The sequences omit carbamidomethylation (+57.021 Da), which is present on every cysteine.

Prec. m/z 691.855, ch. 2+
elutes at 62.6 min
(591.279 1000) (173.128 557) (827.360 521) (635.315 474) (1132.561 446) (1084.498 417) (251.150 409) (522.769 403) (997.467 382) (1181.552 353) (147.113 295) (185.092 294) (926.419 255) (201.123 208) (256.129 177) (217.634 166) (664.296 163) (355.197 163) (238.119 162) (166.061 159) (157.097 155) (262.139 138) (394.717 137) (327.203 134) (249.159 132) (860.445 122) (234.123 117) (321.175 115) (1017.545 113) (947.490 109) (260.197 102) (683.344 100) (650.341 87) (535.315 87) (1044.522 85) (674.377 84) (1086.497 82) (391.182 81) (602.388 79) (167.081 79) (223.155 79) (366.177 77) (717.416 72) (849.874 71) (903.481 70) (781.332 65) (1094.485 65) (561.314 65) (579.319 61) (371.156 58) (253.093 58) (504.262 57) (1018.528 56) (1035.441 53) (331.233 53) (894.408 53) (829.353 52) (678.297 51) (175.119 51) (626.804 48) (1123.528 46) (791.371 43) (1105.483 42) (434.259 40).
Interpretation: IHDNWDLTQLK
Conf.: 99%
Modified residues: none | Monoisotopic mass: 1381.6990 Da | From protein: Paraoxonase (PON3, Q1JQD3) | Protein positions: 249-259 | Species: Bos taurus | Order not shown by the fragments: T8-Q9
Interpreted peaks: 147.113: y_1 | 223.155: a_2 | 251.150: b_2 | 260.197: y_2 | 366.177: b_3 | 602.388: y_5 | 626.804: y_10-NH3^2+ | 635.315: y_10^2+ | 683.344: precursor-NH3^2+ | 717.416: y_6 | 781.332: b_6 | 894.408: b_7 | 903.481: y_7 | 1017.545: y_8 | 1123.528: b_9 | 1132.561: y_9
Probable co-eluting peptide: SLPSAVYCIEDK, charge 2, m/z 691.34; its peaks: 201.123: b_2 | 262.139: y_2 | 391.182: y_3 | 664.296: y_5 | 827.360: y_6 | 997.467: y_8 | 1084.498: y_9 | 1181.552: y_10

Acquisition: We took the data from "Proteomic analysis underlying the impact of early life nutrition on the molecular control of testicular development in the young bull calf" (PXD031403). organism=Bos taurus. Conditions of this sample: material: testes parenchyma. Cleaved with trypsin. How were the spectra acquired? On Q Exactive, using HCD.